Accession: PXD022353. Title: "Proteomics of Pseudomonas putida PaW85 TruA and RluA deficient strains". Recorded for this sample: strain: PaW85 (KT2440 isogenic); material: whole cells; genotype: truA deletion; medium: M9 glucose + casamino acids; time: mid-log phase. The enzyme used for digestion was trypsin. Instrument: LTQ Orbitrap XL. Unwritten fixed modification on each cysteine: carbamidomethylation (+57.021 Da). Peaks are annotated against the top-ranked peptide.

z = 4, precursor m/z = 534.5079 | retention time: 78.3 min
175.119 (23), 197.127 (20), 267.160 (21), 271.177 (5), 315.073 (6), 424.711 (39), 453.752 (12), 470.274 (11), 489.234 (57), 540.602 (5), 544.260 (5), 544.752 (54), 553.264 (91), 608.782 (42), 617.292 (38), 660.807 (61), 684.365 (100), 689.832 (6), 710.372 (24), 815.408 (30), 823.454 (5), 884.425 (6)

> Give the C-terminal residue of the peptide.
R (arginine).

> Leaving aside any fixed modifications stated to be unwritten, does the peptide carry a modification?
No, none.

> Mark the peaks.
* 175.119 = y1 +R
* 267.160 = y4(2+) +TTR
* 424.711 = y7(2+) +AED
* 489.234 = y8(2+) +E
* 553.264 = y9(2+) +Q
* 617.292 = y10(2+) +Q
* 660.807 = y11(2+) +S
* 470.274 = b4
* 684.365 = b6 +VD
* 815.408 = b7 +M
* 544.260 = y9-H2O(2+)
* 544.752 = y9-NH3(2+)
* 608.782 = y10-NH3(2+)
* 884.425 = b8-H2O

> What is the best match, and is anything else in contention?
VDRVVDMSQQEAEDTTRR
Estimated confidence: 99%